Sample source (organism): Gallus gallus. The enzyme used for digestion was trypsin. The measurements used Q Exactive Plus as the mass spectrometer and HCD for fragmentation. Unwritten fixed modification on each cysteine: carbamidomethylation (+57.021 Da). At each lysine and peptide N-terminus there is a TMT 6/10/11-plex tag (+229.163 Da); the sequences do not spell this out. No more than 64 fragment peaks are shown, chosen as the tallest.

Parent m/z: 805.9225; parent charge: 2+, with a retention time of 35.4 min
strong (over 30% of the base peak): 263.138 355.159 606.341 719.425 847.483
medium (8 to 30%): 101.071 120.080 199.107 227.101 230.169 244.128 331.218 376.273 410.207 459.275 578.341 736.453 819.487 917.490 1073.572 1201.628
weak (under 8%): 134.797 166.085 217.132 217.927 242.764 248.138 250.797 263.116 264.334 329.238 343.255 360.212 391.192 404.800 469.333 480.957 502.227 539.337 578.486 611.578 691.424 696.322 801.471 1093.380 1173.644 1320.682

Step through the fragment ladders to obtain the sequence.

The 2+ precursor ion, m/z 805.9225, has neutral mass 1609.830 Da.

The y ladder begins at 19.018 (water plus a proton) and is read from the C-terminus:
y1 166.085: +147.067 = F
y2 263.138: +97.053 = P
y3 410.207: +147.069 = F
Between the last y ion and the whole peptide (MH+): 1200.63 = a gap, left open

Stepping through the b ions from the N-terminus, beginning from a proton (1.007):
b1 331.218: +330.211 = T with the terminal +229.16
b2 459.275: +128.057 = Q
b3 606.341: +147.066 = F
b4 719.425: +113.084 = L/I
b5 847.483: +128.058 = Q
b7 1073.572: +226.089 = a gap (could be E + P, in either order)
b8 1201.628: +128.056 = Q
What is left from the last b ion to MH+ less water: 391.20 = a gap, left open

Result: TQFLQ{226.089}QFPF, incomplete where a mass is shown. I and L are not distinguished.

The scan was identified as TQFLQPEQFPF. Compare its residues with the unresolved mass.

226.089 Da is PE, whose residues add up to 226.095.
Its calculated mass is 1609.834 Da, and the precursor gives 1609.830.

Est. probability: 99%
Labelled peaks: y1 +F = 166.085, y2 +P = 263.138, y3 +F = 410.207, b1 +T = 331.218, b2 +Q = 459.275, b3 +F = 606.341, b4 +L = 719.425, b5 +Q = 847.483, b7 +PE = 1073.572, b8 +Q = 1201.628, a3 = 578.341, a5 = 819.487, a8 = 1173.644, internal-PE-28 = 199.107, internal-PE = 227.101, internal-QPE = 355.159, internal-PEQF = 502.227, imm Q = 101.071, imm F = 120.080, whole tag = 230.169